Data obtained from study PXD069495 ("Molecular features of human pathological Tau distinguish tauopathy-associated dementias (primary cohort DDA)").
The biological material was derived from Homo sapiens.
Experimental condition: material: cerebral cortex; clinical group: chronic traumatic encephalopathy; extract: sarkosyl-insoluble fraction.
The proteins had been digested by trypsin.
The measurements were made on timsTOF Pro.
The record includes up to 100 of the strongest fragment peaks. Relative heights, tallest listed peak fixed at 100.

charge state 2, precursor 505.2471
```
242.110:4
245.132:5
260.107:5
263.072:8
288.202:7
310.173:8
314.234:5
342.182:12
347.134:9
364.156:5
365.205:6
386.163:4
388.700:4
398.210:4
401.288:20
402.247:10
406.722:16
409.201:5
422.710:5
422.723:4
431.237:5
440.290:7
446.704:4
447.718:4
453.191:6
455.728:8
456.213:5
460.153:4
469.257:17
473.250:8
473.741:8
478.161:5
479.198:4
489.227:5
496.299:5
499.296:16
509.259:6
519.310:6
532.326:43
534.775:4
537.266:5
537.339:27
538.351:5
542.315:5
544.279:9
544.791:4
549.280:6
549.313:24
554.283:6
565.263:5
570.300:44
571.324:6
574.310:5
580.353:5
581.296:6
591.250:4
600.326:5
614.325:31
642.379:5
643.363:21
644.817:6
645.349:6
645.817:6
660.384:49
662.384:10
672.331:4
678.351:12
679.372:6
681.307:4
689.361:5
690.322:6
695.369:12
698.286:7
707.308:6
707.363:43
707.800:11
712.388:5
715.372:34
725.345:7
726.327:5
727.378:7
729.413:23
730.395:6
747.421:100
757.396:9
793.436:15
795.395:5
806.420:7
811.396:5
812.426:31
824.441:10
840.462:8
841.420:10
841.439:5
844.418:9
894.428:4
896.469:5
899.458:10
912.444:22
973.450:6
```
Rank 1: DM[+15.9949]SQMILR (confidence 0.99)
PTMs: oxidation on M2 | Share of listed intensity explained: 27% | Backbone bonds with an ion: 5 of 7 | Protein: Protein-arginine deiminase type-2 (PADI2, Q9Y2J8) | Location: 180-187 | Organism: Homo sapiens | Observed mass: 1008.480 Da
Annotation: 288.202 -> y(2)+; 401.288 -> y(3)+; 532.326 -> y(4)+; 660.384 -> y(5)+; 747.421 -> y(6)+; 263.072 -> b(2)+; 478.161 -> b(4)+; 643.363 -> y(5)-NH3+; 729.413 -> y(6)-H2O+; 730.395 -> y(6)-NH3+; 365.205 -> y(6)-H2O++; 460.153 -> b(4)-H2O+